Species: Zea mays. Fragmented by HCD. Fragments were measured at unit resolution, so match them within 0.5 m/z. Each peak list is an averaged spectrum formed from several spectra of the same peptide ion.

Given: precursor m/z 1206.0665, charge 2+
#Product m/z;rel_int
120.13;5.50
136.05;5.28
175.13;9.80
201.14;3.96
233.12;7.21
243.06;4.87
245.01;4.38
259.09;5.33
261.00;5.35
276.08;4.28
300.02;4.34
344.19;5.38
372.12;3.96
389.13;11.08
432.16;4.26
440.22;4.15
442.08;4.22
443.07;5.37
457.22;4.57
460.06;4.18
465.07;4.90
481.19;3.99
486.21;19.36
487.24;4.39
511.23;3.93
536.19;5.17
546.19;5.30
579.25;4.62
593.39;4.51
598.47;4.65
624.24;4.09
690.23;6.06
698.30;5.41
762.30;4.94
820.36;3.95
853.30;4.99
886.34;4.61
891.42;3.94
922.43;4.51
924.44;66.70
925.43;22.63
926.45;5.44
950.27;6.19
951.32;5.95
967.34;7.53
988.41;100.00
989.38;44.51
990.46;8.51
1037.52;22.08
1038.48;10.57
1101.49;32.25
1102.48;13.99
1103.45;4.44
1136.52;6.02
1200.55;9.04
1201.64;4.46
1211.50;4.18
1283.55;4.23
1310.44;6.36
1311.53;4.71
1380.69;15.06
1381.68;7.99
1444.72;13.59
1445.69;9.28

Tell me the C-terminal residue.
Arginine, i.e. R.

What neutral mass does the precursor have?
The calculation (m/z − 1.00728) × 2 returns 2410.118 Da.

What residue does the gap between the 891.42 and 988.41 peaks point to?
The spacing comes out at 96.99. That corresponds to proline (P), residue mass 97.05.

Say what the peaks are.
175.13 = y(1) | 486.21 = y(4) | 762.30 = y(6) | 891.42 = y(7) | 988.41 = y(8) | 1101.49 = y(9) | 1200.55 = y(10) | 1444.72 = y(12) | 261.00 = b(2) | 536.19 = b(4) | 853.30 = b(7) | 967.34 = b(8) | 1211.50 = b(10) | 1310.44 = b(11) | 243.06 = b(2)-H2O | 950.27 = b(8)-NH3 | 233.12 = a(2) | 389.13 = y(3) or b(3) | 487.24 = y(4) iso1 | 989.38 = y(8) iso1 | 1102.48 = y(9) iso1 | 1201.64 = y(10) iso1 | 1311.53 = b(11) iso1 | 1445.69 = y(12) iso1

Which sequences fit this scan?
FLQM(ox)SDDNPFVIPEM(ox)EPTLR
Estimated probability: 99%
Not ruled out: none

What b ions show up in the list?
b2, b4, b7, b8, b10 and b11.